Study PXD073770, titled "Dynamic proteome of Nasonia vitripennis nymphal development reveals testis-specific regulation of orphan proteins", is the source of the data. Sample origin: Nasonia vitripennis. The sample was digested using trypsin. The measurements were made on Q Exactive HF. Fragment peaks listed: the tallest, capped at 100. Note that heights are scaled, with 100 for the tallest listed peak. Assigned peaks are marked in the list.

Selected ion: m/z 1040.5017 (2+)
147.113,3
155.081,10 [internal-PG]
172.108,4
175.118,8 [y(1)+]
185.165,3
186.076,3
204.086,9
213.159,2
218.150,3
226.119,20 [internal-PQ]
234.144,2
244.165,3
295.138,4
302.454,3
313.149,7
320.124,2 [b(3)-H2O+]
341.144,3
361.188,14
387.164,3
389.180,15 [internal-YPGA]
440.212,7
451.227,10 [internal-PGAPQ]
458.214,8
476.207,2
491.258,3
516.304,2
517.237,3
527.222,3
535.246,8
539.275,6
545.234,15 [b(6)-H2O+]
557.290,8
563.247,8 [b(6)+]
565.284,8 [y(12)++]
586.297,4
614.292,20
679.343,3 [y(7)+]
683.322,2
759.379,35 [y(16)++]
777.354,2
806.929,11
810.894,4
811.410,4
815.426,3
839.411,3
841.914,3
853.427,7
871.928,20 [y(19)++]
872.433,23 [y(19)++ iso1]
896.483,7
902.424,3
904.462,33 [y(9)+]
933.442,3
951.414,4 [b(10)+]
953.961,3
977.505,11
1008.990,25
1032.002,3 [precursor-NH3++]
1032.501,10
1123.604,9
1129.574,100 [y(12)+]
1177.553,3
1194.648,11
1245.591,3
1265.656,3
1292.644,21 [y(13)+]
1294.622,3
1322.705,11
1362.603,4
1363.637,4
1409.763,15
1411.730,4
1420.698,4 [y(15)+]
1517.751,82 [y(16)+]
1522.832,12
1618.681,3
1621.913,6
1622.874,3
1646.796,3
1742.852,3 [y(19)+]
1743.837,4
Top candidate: SSYPGAPGAYPGAPQGFAGTAR (probable, 90%)
Mods: none; Theoretical neutral mass: 2078.9810 Da; Mass error: +3.8 ppm; Intensity explained: 56%; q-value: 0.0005; Species: Nasonia vitripennis; Measured neutral mass: 2078.989 Da; Residues the ladder does not order: S1-Y3, P4-A6, G8-A9, P11-A13, P14-Q15, G16-A21